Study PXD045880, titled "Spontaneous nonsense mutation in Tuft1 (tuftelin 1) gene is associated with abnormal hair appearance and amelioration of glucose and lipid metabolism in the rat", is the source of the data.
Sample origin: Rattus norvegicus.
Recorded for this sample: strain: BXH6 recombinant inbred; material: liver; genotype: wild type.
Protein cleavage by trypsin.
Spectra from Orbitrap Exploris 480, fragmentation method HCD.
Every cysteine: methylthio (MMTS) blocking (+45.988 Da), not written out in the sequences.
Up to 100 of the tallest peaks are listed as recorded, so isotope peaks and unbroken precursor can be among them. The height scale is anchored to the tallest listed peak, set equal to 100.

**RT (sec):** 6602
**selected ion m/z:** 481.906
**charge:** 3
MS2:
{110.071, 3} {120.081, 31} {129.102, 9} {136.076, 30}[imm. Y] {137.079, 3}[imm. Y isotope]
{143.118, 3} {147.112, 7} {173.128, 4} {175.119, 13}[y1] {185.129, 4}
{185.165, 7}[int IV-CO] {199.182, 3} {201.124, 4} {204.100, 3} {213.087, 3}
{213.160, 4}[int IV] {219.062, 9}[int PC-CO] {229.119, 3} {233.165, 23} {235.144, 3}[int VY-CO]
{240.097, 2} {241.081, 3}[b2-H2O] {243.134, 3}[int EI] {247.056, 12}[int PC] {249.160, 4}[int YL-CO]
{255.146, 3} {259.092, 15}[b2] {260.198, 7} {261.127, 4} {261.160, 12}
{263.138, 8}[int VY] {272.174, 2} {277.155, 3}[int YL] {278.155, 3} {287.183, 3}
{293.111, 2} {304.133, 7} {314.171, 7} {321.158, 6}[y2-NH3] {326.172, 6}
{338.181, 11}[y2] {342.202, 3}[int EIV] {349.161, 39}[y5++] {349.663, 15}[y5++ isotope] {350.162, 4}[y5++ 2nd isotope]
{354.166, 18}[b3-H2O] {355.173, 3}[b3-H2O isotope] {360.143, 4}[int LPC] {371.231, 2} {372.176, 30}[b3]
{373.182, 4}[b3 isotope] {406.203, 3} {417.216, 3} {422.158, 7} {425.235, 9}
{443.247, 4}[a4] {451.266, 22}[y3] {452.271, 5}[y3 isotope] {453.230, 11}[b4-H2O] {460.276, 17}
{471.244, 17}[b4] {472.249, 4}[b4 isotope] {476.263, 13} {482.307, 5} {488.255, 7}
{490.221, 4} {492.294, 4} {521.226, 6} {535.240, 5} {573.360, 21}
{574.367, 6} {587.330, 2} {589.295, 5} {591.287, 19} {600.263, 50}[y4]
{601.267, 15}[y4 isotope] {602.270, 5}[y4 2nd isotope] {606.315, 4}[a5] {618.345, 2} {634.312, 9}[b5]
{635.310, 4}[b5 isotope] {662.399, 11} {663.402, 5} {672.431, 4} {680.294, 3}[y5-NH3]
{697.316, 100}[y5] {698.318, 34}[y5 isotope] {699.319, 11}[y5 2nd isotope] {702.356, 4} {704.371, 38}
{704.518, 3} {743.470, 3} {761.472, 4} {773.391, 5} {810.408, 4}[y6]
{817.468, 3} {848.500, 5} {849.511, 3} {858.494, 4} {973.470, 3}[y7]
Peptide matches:
1. EEIVYLPCIYR - high, 99%
Molecular formula: C66H102N14O18S2
Monoisotopic mass: 1442.6938 Da
Intensity explained: 59%
Bond coverage: 9 of 10
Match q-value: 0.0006
Source protein: Methanethiol oxidase (Selenbp1, Q8VIF7)
Protein positions: 24-34
Organism: Rattus norvegicus
Observed mass: 1442.696 Da
Residues whose order the peaks leave open: none